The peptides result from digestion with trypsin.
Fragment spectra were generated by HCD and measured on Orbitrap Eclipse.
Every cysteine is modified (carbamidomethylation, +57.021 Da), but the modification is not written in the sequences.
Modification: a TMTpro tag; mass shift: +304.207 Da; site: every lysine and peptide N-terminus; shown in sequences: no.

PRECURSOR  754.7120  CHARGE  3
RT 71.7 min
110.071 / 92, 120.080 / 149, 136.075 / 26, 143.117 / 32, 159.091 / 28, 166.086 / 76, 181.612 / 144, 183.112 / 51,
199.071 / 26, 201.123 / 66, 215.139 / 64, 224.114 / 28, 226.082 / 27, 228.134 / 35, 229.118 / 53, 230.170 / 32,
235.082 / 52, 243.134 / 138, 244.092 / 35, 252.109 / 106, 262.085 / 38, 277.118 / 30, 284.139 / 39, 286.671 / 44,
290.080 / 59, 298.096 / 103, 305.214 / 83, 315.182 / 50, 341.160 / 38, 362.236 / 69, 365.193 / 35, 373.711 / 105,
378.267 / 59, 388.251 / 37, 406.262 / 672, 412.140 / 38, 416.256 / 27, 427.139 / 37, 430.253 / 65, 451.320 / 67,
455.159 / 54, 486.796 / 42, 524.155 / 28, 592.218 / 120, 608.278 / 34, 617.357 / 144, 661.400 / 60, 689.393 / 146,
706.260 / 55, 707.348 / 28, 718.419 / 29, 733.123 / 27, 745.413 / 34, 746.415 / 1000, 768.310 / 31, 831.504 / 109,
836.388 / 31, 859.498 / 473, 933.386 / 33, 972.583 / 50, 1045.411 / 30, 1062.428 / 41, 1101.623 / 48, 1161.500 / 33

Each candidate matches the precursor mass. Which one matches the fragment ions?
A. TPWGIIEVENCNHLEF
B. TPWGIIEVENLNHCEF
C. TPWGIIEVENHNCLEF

Selected: B, TPWGIIEVENLNHCEF. A count of matched b and y ions gives 10 for A, 13 for B and 10 for C.

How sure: 99%
Identified fragments:
H immonium 110.071
F immonium 120.080
W immonium 159.091
y1 166.086
int. EV-CO 201.123
int. IE-CO 215.139
int. NH-CO 224.114
int. EN-H2O 226.082
int. NL 228.134
int. EV 229.118
int. IE 243.134
int. EN 244.092
int. NH 252.109
int. CE-CO 262.085
y2-H2O 277.118
int. PW 284.139
int. CE 290.080
int. HC 298.096
whole tag 305.214
int. PWG 341.160
int. LNH 365.193
a1 378.267
b1 406.262
int. NHC 412.140
int. HCE 427.139
y3 455.159
y4 592.218
a3 661.400
b3 689.393
y5 706.260
a4 718.419
b4 746.415
a5 831.504
b5 859.498
y7 933.386
b6 972.583
y8-NH3 1045.411
y8 1062.428
b7 1101.623
y9 1161.500